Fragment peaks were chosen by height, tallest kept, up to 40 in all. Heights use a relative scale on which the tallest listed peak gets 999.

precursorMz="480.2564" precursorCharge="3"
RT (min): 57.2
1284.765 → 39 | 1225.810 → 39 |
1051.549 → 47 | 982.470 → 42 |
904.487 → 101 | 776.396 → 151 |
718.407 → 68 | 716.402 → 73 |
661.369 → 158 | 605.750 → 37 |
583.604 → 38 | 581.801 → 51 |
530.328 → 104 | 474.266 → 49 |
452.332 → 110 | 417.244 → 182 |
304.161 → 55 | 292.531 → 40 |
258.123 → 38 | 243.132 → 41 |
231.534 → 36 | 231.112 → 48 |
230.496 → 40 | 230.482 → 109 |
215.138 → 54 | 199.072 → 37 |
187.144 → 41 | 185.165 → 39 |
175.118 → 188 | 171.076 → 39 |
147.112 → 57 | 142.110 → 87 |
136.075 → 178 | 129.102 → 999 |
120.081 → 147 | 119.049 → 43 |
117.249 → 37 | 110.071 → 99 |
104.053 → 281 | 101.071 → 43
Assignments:
immonium M	104.053
y1	175.118
y3	417.244
y5	661.369
y6	776.396
immonium F	120.081
y4	530.328
y7	904.487
y2	304.161
y9-NH3^2+	581.801
y8	1051.549
immonium Q	101.071
ID: MKQFKDMLLER
Chance of being right: 98%
Modified residues: none; Formula: C63H107N17O17S2; Calculated monoisotopic mass: 1437.7472 Da; Precursor error: +0.1 ppm; Matched intensity: 37%; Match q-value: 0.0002; Organism: Homo sapiens; Neutral mass: 1437.747 Da; Order not fixed by the main ion series: M1-Q3

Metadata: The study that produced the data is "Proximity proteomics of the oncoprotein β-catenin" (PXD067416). Sampled organism(s): Homo sapiens. Recorded for this sample: strain: HEK293T; material: cells, streptavidin pull-down of biotinylated proteins; treatment: biotin; dose: 500 µM biotin; time: 3 h biotin labelling; medium: DMEM with 10% fetal bovine serum. The protein sample was treated with trypsin for digestion. Peptides were fragmented with HCD and the spectra were recorded on LTQ Orbitrap Velos.